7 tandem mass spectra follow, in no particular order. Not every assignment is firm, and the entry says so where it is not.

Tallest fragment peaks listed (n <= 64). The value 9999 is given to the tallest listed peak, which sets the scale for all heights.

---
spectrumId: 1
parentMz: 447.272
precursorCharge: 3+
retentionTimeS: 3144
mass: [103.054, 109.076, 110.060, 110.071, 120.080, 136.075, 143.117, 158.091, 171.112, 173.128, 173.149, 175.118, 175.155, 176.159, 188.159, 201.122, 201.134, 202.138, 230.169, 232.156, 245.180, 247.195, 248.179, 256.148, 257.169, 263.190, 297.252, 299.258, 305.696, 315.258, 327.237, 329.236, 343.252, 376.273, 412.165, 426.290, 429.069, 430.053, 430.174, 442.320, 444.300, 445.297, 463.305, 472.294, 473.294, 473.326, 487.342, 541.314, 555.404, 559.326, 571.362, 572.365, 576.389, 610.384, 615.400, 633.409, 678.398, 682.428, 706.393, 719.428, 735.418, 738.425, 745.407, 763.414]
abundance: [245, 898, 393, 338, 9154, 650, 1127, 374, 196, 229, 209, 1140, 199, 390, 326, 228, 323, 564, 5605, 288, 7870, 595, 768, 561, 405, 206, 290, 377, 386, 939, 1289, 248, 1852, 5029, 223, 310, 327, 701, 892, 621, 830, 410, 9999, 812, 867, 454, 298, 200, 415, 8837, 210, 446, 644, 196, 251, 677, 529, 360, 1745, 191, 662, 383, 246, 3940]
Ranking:
1. (+229.16)-LTDFGLSK(+229.16) at M+1 (0.85)
2. (+229.16)-ITDFGLSK(+229.16) at M+1 (0.05)
3. (+229.16)-LTDFGISK(+229.16) at M+1 (0.05)
Leucine and isoleucine cannot be told apart here.
Peak annotations (first sequence):
- imm(F), 120.080
- int GL-CO, 143.117
- int GL, 171.112
- int LS-CO, 173.128
- int LS, 201.122
- cleaved tag, 230.169
- y2²⁺, 232.156
- a1, 315.258
- b1, 343.252
- y1, 376.273
- b2-H2O, 426.290
- b2, 444.300
- y2-H2O, 445.297
- y2, 463.305
- b3-H2O, 541.314
- b3, 559.326
- y3, 576.389
- y4-H2O, 615.400
- y4, 633.409
- a4, 678.398
- b4, 706.393
- a5, 735.418
- b5-H2O, 745.407
- b5, 763.414

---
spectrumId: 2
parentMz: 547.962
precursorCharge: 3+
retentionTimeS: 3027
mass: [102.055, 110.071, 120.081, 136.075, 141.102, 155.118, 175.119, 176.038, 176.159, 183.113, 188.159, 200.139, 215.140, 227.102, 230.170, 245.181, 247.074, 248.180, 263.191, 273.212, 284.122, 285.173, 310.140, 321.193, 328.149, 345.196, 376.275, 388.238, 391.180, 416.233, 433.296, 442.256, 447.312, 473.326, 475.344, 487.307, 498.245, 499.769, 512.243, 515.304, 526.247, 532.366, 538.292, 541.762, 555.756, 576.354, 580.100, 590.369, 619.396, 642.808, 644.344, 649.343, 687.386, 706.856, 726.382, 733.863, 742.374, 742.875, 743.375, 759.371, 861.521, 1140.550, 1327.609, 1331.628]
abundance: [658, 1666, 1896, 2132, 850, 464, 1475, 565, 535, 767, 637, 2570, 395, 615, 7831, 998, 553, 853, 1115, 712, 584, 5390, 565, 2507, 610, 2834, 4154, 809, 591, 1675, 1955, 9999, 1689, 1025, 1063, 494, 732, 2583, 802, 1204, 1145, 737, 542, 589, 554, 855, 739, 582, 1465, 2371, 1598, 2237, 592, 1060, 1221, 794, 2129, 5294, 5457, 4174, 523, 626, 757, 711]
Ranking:
1. (+229.16)-DAVEDLESVGK(+229.16) and a sodium ion in place of a proton (+21.982 Da), position not fixed by the fragments (0.90)
Peak annotations:
- imm(E), 102.055
- cleaved tag, 230.170
- b1, 345.196
- y1, 376.275
- a2, 388.238
- b2, 416.233
- y2, 433.296
- y6²⁺, 442.256
- a3, 487.307
- y7²⁺, 499.769
- b3, 515.304
- y3, 532.366
- y4, 619.396
- b4, 644.344
- y10²⁺, 649.343
- b5, 759.371

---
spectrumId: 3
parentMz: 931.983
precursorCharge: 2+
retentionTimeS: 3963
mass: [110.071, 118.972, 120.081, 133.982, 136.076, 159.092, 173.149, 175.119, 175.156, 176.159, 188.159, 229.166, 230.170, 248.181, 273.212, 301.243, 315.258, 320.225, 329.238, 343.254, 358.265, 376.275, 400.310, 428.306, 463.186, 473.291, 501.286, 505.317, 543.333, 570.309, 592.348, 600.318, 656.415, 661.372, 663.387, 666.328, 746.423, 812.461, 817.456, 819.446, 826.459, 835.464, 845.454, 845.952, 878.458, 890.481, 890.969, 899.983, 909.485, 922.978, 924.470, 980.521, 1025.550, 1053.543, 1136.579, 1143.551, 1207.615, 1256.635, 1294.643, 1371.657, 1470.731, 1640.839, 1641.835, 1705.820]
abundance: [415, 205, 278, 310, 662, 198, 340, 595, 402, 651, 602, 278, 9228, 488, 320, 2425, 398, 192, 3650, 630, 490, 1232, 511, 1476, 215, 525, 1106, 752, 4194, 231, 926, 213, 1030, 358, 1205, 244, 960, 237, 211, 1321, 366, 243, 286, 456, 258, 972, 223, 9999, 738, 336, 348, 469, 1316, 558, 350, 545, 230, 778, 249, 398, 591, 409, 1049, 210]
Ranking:
1. (+229.16)-VVDLM(+31.99)AYM(+15.99)ASK(+229.16)E (0.90)
Peak annotations:
- imm(Y), 136.076
- cleaved tag, 230.170
- a1, 301.243
- b1, 329.238
- a2, 400.310
- b2, 428.306
- int DLM(+31.99)A, 463.186
- y2, 505.317
- b3, 543.333
- y3, 592.348
- b4, 656.415
- y4, 663.387
- y5-CH4SO, 746.423
- b5, 819.446
- b6, 890.481
- precursor-CH4SO²⁺, 899.983
- y6-CH4SO, 909.485
- precursor-H2O²⁺, 922.978
- y7-CH4SO, 980.521
- a7, 1025.550
- b7, 1053.543
- b8-CH4SO, 1136.579
- y8-CH4SO, 1143.551
- b9-CH4SO, 1207.615
- y9-CH4SO, 1256.635
- b10-CH4SO, 1294.643
- y10-CH4SO, 1371.657
- y11-CH4SO, 1470.731

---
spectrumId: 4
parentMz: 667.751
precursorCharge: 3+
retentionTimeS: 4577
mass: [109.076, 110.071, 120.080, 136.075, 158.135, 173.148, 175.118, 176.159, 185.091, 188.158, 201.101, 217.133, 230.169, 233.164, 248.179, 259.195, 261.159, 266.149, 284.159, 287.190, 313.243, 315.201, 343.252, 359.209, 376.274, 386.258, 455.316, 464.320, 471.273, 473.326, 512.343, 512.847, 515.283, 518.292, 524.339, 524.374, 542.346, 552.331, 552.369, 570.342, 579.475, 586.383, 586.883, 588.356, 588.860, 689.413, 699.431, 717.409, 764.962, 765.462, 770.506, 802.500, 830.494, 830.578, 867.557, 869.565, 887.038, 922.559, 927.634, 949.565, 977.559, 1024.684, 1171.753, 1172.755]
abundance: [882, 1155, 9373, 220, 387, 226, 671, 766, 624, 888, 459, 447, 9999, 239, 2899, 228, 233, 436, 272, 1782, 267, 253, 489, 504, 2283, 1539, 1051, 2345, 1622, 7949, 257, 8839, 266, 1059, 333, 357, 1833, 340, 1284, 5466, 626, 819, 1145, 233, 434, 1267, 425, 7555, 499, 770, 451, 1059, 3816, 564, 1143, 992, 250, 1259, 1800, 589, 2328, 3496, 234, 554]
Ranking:
1. (+229.16)-GPSVFLFPPK(+229.16)PK(+229.16) (0.90)
2. (+229.16)-GPSVFIFPPK(+229.16)PK(+229.16) (0.10)
Leucine and isoleucine cannot be told apart here.
Peak annotations (first sequence):
- imm(F), 120.080
- int PS, 185.091
- cleaved tag, 230.169
- int FL-CO, 233.164
- a1, 259.195
- int FL, 261.159
- int PSV-H2O, 266.149
- int PSV, 284.159
- b1, 287.190
- y1, 376.274
- y2-H2O, 455.316
- y4²⁺, 464.320
- b3, 471.273
- y2, 473.326
- y5²⁺, 512.847
- a4, 542.346
- b4-H2O, 552.331
- int PPK(+229.16), 552.369
- b4, 570.342
- y6²⁺, 586.383
- y6²⁺ isotope, 586.883
- a5, 689.413
- int FPPK(+229.16), 699.431
- b5, 717.409
- b10²⁺, 764.962
- b10²⁺ isotope, 765.462
- a6, 802.500
- b6, 830.494
- y3, 830.578
- y4, 927.634
- a7, 949.565
- b7, 977.559
- y5, 1024.684
- y6, 1171.753

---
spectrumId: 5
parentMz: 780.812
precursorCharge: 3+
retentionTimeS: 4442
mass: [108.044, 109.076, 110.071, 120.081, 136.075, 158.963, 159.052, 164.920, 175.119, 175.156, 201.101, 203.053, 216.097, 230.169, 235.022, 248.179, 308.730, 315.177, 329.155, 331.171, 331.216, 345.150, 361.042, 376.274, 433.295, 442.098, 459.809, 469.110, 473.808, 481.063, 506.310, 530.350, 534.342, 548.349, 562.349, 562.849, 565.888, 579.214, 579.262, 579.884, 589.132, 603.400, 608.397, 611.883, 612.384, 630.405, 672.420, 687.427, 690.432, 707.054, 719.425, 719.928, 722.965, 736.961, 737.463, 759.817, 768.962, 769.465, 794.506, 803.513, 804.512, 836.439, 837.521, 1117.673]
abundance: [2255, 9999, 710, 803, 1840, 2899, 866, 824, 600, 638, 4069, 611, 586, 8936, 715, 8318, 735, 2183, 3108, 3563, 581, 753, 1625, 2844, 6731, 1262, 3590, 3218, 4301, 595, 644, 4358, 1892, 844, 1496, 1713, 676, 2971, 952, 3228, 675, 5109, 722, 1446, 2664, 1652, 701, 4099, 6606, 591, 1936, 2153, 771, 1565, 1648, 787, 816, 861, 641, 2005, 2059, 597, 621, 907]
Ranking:
1. (+229.16)-M(+15.99)K(+229.16)YILVTGGVISGIGK(+229.16) at M+1 (0.99)
Peak annotations:
- imm(Y), 136.075
- int TGG, 216.097
- cleaved tag, 230.169
- y1, 376.274
- y2, 433.295
- b5²⁺, 562.349
- b5²⁺ isotope, 562.849
- y4, 603.400
- b6²⁺, 611.883
- b6²⁺ isotope, 612.384
- y5-H2O, 672.420
- y5, 690.432
- b9²⁺, 719.425
- b9²⁺ isotope, 719.928
- b10²⁺, 768.962
- b10²⁺ isotope, 769.465
- y6, 803.513
- y6 isotope, 804.512
- y10, 1117.673

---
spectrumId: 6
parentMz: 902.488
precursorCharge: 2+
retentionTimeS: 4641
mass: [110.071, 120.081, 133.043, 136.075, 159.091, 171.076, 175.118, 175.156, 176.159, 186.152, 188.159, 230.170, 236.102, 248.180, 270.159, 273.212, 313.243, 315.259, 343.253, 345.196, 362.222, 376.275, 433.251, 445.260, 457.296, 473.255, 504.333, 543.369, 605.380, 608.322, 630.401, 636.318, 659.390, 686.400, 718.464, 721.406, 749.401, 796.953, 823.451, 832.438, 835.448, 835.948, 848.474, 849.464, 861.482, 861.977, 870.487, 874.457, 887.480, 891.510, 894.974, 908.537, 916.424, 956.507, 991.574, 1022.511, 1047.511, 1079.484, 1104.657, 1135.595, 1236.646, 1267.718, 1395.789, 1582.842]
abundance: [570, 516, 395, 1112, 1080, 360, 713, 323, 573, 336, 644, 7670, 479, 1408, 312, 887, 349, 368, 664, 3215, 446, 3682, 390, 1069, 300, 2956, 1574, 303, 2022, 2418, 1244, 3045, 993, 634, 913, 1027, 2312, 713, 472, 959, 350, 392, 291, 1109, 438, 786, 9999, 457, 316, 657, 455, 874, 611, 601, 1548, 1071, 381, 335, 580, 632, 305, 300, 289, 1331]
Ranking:
1. (+229.16)-DQYLM(+15.99)W(+3.99)LTQK(+229.16) (0.90)
Peak annotations:
- imm(Y), 136.075
- imm(W), 159.091
- cleaved tag, 230.170
- b1, 345.196
- y1, 376.275
- a2, 445.260
- b2, 473.255
- y2, 504.333
- y3, 605.380
- a3, 608.322
- b3, 636.318
- y4, 718.464
- a4, 721.406
- b4, 749.401
- b5-CH4SO, 832.438
- precursor-CH4SO²⁺, 870.487
- y5-NH3, 891.510
- y5, 908.537
- y6-CH4SO, 991.574
- b6-CH4SO, 1022.511
- y7-CH4SO, 1104.657
- b7-CH4SO, 1135.595
- b8-CH4SO, 1236.646
- y8-CH4SO, 1267.718

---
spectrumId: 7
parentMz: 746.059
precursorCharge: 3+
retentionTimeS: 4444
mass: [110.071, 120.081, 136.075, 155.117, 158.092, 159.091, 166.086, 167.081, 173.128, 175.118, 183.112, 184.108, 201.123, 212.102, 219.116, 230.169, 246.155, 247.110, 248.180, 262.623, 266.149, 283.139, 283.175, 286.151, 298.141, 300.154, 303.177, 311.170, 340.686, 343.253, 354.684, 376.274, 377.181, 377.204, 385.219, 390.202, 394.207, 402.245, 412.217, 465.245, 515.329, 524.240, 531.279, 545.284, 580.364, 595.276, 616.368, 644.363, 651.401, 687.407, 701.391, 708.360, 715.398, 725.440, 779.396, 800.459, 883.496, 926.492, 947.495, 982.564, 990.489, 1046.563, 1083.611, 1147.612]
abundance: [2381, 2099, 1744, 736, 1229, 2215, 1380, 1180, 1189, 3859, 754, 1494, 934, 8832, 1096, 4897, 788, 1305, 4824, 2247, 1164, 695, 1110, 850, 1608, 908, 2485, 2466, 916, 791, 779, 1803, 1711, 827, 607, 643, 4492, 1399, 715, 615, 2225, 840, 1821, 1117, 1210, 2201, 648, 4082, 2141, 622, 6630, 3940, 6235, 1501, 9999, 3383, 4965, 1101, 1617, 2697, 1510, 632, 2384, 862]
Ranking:
1. (+229.16)-MM(+31.99)AIAPNVTVM(+15.99)VGELVGAR (0.55)
2. (+229.16)-M(+31.99)MAIAPNVTVM(+15.99)VGELVGAR (0.35)
The fragments leave the site open.
Peak annotations (first sequence):
- y1-NH3, 158.092
- y1, 175.118
- cleaved tag, 230.169
- y2, 246.155
- int APN, 283.139
- y3-NH3, 286.151
- int GEL, 300.154
- y3, 303.177
- int PNV, 311.170
- y4-NH3, 385.219
- y4, 402.245
- int PNVT, 412.217
- y9-H2O²⁺, 465.245
- y5, 515.329
- b2, 524.240
- b3, 595.276
- y7, 701.391
- b4, 708.360
- b5, 779.396
- y8, 800.459
- y9-CH4SO, 883.496
- y9, 947.495
- y10-CH4SO, 982.564
- b7, 990.489
- y10, 1046.563
- y11-CH4SO, 1083.611
- y11, 1147.612

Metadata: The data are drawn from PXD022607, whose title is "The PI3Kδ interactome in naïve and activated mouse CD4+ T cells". In terms of species, the sample is from Mus musculus. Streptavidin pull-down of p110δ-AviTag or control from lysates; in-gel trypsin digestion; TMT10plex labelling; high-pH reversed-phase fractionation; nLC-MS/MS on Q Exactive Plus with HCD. Recorded for this sample: material: CD4+ T cell blasts; extract: streptavidin affinity purification; mixed: p110δ-AviTag vs control pull-down, unstimulated vs TCR-stimulated. Digestion: trypsin. Data were collected with HCD fragmentation on Q Exactive Plus.